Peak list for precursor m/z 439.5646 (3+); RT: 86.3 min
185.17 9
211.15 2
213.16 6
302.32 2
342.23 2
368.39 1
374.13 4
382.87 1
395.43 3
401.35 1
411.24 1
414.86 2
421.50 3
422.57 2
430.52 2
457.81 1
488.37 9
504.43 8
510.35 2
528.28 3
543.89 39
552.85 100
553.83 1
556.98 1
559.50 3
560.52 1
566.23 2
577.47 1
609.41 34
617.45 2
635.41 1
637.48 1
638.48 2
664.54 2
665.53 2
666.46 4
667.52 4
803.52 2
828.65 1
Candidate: VLEFYHPEFK(+8)
Reliability: 99%
PTMs: a heavy SILAC label on K10 | Formula: C59[13C]6H89N11[15N]2O16 | Calculated monoisotopic mass: 1315.6692 Da | Precursor mass error: +2.1 ppm | Matched intensity: 78% | Cleavages seen: 6 of 9 | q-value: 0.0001 | Organism: Staphylococcus aureus | Order not shown by the fragments: P7-K10
Annotated peaks: 528.28 [y4], 665.53 [y5], 414.86 [y6(2+)], 488.37 [y7(2+)], 552.85 [y8(2+)], 609.41 [y9(2+)], 213.16 [b2], 395.43 [b6(2+)], 510.35 [y4-H2O], 543.89 [y8-H2O(2+)], 185.17 [a2]

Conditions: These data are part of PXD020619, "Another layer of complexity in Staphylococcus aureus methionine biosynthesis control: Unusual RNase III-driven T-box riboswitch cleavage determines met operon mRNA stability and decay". Sample origin: Staphylococcus aureus subsp. aureus str. Newman. Proteins were subjected to digestion with trypsin. The fragments were produced by CID. Low-resolution MS/MS; allow 0.5 m/z on fragment masses.